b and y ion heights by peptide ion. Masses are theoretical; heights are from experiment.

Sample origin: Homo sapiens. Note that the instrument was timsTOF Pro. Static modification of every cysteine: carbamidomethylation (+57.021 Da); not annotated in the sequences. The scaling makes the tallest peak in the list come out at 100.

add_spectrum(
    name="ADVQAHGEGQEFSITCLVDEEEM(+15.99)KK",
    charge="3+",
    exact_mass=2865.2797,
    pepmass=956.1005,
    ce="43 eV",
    peakList={561.744: (83, "b11(2+)"), 648.794: (98, "y10(2+)"), 678.794: (100, "b13(2+)"), 679.316: (61, "b7"), 680.328: (62, "y5"), 809.371: (88, "y6"), 924.398: (74, "y7"), 993.438: (24, "b10"), 1023.466: (65, "y8"), 1029.465: (85, "b19(2+)"), 1122.481: (10, "b11"), 1136.550: (74, "y9"), 1269.549: (65, "b12"), 1356.582: (58, "b13"), 1397.629: (30, "y11"), 1469.666: (77, "b14")}
)

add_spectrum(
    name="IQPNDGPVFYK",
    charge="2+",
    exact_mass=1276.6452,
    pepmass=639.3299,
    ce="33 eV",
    peakList={457.245: (73, "y3"), 653.366: (74, "y5"), 710.387: (38, "y6"), 825.414: (66, "y7"), 939.457: (55, "y8"), 1036.510: (100, "y9"), 1164.568: (32, "y10")}
)

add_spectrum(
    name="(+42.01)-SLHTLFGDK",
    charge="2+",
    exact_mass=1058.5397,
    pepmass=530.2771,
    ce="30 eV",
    peakList={243.134: (100, "b2"), 319.161: (83, "y3"), 380.193: (78, "b3"), 466.230: (74, "y4"), 481.241: (57, "b4"), 579.314: (68, "y5"), 680.361: (66, "y6"), 798.414: (64, "b7"), 817.420: (58, "y7"), 930.504: (47, "y8")}
)

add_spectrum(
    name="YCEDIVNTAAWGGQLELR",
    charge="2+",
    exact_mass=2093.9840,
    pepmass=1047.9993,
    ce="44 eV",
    peakList={453.144: (97, "b3"), 568.171: (48, "b4"), 772.431: (7, "y7"), 780.323: (40, "b6"), 1029.548: (79, "y9"), 1100.585: (100, "y10"), 1201.632: (85, "y11"), 1315.675: (33, "y12"), 1414.744: (40, "y13")}
)

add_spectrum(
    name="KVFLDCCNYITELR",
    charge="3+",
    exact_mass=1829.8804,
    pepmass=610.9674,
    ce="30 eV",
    peakList={288.203: (20, "y2"), 375.239: (24, "b3"), 397.724: (32, "y6(2+)"), 417.246: (26, "y3"), 462.209: (19, "b7(2+)"), 488.323: (18, "b4"), 518.293: (100, "y4"), 519.231: (26, "b8(2+)"), 600.762: (25, "b9(2+)"), 603.350: (24, "b5"), 631.377: (57, "y5"), 707.828: (24, "b11(2+)"), 763.381: (35, "b6"), 772.350: (2, "b12(2+)"), 794.441: (56, "y6"), 908.484: (15, "y7"), 923.411: (26, "b7"), 1037.454: (43, "b8"), 1068.514: (13, "y8"), 1200.518: (24, "b9")}
)

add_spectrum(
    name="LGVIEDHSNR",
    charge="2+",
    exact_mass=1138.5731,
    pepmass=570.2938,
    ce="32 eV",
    peakList={270.181: (62, "b3"), 376.194: (30, "y3"), 383.265: (50, "b4"), 513.253: (72, "y4"), 628.280: (72, "y5"), 757.322: (100, "y6"), 764.394: (27, "b7"), 851.426: (23, "b8"), 870.406: (52, "y7"), 1026.496: (61, "y9")}
)

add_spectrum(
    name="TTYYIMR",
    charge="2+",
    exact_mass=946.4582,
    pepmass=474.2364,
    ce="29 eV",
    peakList={306.159: (36, "y2"), 419.243: (44, "y3"), 582.307: (39, "y4"), 745.370: (100, "y5"), 846.418: (36, "y6")}
)

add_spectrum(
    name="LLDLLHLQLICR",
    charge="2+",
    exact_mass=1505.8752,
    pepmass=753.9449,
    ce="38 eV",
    peakList={342.202: (65, "b3"), 448.234: (100, "y3"), 455.286: (75, "b4"), 561.318: (58, "y4"), 568.370: (59, "b5"), 689.376: (60, "y5"), 802.460: (51, "y6"), 818.513: (60, "b7"), 939.519: (11, "y7"), 1052.603: (72, "y8")}
)

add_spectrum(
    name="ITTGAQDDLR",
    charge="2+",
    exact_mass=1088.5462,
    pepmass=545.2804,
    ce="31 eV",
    peakList={288.203: (19, "y2"), 403.230: (24, "y3"), 518.257: (27, "y4"), 646.315: (15, "y5"), 717.353: (48, "y6"), 774.374: (77, "y7"), 875.422: (100, "y8"), 976.469: (49, "y9")}
)

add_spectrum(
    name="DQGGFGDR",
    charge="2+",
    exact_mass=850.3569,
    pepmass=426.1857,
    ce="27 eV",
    peakList={290.146: (36, "y2"), 347.167: (46, "y3"), 494.236: (53, "y4"), 551.257: (46, "y5"), 608.279: (100, "y6"), 736.337: (55, "y7")}
)

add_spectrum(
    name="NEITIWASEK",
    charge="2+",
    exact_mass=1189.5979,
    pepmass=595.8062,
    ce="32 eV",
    peakList={244.093: (58, "b2"), 363.187: (49, "y3"), 434.225: (25, "y4"), 620.304: (59, "y5"), 733.388: (100, "y6"), 834.436: (41, "y7"), 947.520: (57, "y8")}
)

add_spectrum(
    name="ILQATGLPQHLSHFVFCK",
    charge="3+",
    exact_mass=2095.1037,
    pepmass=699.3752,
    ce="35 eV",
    peakList={307.143: (50, "y2"), 355.234: (76, "b3"), 426.271: (46, "b4"), 454.212: (49, "y3"), 462.723: (65, "y7(2+)"), 584.340: (42, "b6"), 587.795: (94, "y9(2+)"), 651.824: (50, "y10(2+)"), 697.424: (79, "b7"), 700.349: (91, "y5"), 700.351: (78, "y11(2+)"), 756.893: (63, "y12(2+)"), 785.403: (100, "y13(2+)"), 835.927: (80, "y14(2+)"), 837.408: (95, "y6"), 871.446: (68, "y15(2+)"), 922.536: (89, "b9"), 924.440: (44, "y7"), 935.475: (60, "y16(2+)"), 992.017: (65, "y17(2+)"), 1037.524: (39, "y8"), 1174.583: (44, "y9"), 1399.694: (41, "y11")}
)

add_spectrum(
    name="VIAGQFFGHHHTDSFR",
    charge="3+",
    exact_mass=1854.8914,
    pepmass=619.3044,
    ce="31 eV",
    peakList={524.246: (75, "y4"), 620.784: (75, "y10(2+)"), 625.294: (93, "y5"), 694.318: (70, "y11(2+)"), 762.353: (33, "y6"), 786.858: (61, "y13(2+)"), 822.377: (100, "y14(2+)"), 878.919: (96, "y15(2+)"), 899.412: (72, "y7"), 1240.561: (43, "y10")}
)